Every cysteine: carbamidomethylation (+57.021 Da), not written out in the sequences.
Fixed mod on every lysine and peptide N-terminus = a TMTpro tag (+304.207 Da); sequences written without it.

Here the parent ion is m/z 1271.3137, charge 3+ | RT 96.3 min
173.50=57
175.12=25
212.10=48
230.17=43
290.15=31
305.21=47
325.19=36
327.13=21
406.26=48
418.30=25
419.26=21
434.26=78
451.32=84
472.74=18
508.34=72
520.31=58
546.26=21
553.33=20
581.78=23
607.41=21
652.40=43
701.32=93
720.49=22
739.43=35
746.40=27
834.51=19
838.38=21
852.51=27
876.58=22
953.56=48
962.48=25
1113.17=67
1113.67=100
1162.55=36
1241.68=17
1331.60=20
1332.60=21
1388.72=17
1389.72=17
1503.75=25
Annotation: [(701.32, "y6"), (520.31, "b2"), (305.21, "intact tag"), (325.19, "int(PNI)"), (1162.55, "b8"), (290.15, "y2"), (746.40, "b4"), (1503.75, "b11"), (175.12, "y1"), (962.48, "b6"), (327.13, "int(DPN)"), (838.38, "y7"), (419.26, "b1"), (1332.60, "y12 M+1"), (1331.60, "y12"), (1389.72, "b10 M+1"), (1388.72, "b10")]
Ranking:
  NTPETDEALIDPNILSLNILSSGYVHPAQDDR | 90%
Modified residues: only the fixed ones
Elemental formula: C159[13C]7H264N42[15N]2O58
Intensity explained: 36%
Cleavages seen: 12 of 31
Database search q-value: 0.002
From protein: Kinesin-like protein KIF1A (Kif1a, F1M4A4)
Protein positions: 1212-1243
Species: Rattus norvegicus
Order not fixed by the main ion series: P3-E4, T5-D6, E7-A8, P12-L20, S21-V25, P27-D30

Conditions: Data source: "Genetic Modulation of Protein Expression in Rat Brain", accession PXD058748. Sample source (organism): Rattus norvegicus. Recorded for this sample: material: whole brain. Digestion protease: trypsin. The instrument in this experiment was Orbitrap Fusion; ions were fragmented by HCD.